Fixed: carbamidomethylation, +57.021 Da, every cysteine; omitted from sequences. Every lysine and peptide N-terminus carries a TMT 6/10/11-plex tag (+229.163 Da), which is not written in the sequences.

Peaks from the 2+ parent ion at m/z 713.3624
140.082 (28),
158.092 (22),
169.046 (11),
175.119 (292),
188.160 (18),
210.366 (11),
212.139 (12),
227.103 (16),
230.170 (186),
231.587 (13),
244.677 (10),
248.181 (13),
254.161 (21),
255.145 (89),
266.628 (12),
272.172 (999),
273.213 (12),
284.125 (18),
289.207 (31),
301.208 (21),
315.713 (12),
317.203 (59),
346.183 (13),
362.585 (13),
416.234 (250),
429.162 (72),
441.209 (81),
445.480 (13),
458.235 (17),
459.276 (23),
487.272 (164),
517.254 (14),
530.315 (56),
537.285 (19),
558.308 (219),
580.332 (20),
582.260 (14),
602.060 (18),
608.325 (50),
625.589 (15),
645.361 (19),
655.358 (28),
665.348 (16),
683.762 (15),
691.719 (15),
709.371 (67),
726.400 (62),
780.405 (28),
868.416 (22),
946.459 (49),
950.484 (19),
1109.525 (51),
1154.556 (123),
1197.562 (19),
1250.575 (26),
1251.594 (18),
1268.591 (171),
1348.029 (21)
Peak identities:
  175.119 y1+ +R
  272.172 y2+ +P
  868.416 y8+
  301.208 b1+ +A
  416.234 b2+ +D
  487.272 b3+ +A
  558.308 b4+ +A
  655.358 b5+ +P
  726.400 b6+ +A
  1154.556 b10+
  1251.594 b11+ +P
  158.092 y1-NH3+
  254.161 y2-H2O+
  255.145 y2-NH3+
  273.213 a1+
  459.276 a3+
  530.315 a4+
  227.103 internal PE
  429.162 internal PESD
  230.170 tag ion
Proposed sequence: ADAAPAPESDPR, near certain, 99%
Chemical formula: C57[13C]4H97N16[15N]O22
Bonds covered: 8 of 11
Source protein: Diacylglycerol kinase theta (DGKQ, P52824)
Neutral mass: 1424.710 Da
Stretches of unproven order: P7-D10

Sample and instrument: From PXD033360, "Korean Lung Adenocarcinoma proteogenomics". The sample comes from Homo sapiens. Recorded for this sample: material: lung tissue; clinical group: never-smoker lung adenocarcinoma without EGFR or ALK alteration; extract: tryptic peptides, high-pH reversed-phase fraction, global proteome; fraction: 24. For digestion, trypsin was used. Tandem mass spectra were obtained on Q Exactive by means of HCD fragmentation.